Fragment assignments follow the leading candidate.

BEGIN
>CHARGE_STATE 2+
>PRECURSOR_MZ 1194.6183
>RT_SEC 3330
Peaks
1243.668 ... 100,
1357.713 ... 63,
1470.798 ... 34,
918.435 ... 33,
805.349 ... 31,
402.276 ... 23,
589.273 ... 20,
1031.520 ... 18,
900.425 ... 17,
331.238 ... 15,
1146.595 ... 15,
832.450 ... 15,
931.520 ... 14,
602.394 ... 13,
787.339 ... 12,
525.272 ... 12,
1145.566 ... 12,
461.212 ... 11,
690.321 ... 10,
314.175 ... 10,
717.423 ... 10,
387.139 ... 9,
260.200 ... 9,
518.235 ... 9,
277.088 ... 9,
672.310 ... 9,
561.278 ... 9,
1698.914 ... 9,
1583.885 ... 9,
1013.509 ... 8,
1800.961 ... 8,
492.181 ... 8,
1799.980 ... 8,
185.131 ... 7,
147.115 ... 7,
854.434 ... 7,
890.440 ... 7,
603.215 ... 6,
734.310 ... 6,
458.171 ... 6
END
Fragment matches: y1 147.115; b2 185.131; y2 260.200; int EM[Oxidation] 277.088; b3 314.175; y3 331.238; y4 402.276; b4 461.212; b5 518.235; b6-CH4SO 525.272; a6 561.278; b6 589.273; y6 602.394; b7-H2O 672.310; b7 690.321; y7 717.423; b8-H2O 787.339; b8 805.349; y8 832.450; b9-CH4SO 854.434; a9 890.440; b9-H2O 900.425; b9 918.435; y9 931.520; b10-H2O 1013.509; b10 1031.520; b11 1145.566; y12 1243.668; y13 1357.713; y14 1470.798; y15 1583.885; y16 1698.914
Match: ALEM[Oxidation]GATDIINPSQVDDTVAAIK
Conf.: 0.99
Mods: oxidation on M4
Elemental formula: C101H170N26O38S
Share of listed intensity explained: 90%
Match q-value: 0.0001
Protein match: 2,3-butanediol dehydrogenase (C122C_1779, A0A9Q3SY21)
Order not fixed by the main ion series: A1-L2, P12-Q14, T18-V19

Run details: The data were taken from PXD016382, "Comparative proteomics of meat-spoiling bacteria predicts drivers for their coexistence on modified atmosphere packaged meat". Recorded for this sample: material: bacterial cells; medium: meat simulation medium; time: exponential growth phase. Protein digestion was performed with trypsin. How were the spectra acquired? On Q Exactive HF-X, using HCD.